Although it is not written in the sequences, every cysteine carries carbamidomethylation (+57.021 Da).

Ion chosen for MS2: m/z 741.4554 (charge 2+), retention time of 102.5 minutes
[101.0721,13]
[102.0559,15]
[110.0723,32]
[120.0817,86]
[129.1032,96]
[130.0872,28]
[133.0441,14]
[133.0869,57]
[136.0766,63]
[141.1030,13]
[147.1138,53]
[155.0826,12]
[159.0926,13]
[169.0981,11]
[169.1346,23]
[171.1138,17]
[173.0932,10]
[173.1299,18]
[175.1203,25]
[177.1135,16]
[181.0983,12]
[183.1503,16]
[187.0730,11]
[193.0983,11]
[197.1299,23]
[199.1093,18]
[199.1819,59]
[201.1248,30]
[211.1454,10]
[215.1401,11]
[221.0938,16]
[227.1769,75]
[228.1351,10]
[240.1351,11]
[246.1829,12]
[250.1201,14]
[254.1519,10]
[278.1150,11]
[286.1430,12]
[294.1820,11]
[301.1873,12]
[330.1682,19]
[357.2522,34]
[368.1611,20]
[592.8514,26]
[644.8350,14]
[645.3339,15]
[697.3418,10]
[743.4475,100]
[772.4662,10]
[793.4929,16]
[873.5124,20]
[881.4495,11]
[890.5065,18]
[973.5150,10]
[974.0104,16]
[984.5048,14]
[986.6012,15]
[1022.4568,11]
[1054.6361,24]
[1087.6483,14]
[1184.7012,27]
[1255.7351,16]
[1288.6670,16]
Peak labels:
y1 +K 147.1138
y3 +PI 357.2522
y7 772.4662
y8 +T 873.5124
y9 +L 986.6012
y10 +T 1087.6483
y11 +P 1184.7012
y11++ 592.8514
y12 +A 1255.7351
b2 +IL 227.1769
y1-H2O 129.1032
y1-NH3 130.0872
a2 199.1819
Assignment: ILAPTLTNSLTPIK (99%)
Chemical formula: C68H120N16O20 | Error: +6.6 ppm | Share of listed intensity explained: 32% | Bond coverage: 8 of 13 | From protein: Long-chain-alcohol oxidase (CAALFM_CR07250CA, A0A1D8PTG0) | Position in protein: 92-105 | Measured neutral mass: 1480.896 Da | Order taken from the database: N8-T11, P12-I13

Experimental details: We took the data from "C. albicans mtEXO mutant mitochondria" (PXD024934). Origin (species): Candida albicans. Sample details: material: isolated mitochondria; extract: FASP trypsin digest. The sample was digested using trypsin. Spectra were acquired by HCD fragmentation; the instrument was LTQ Orbitrap Elite.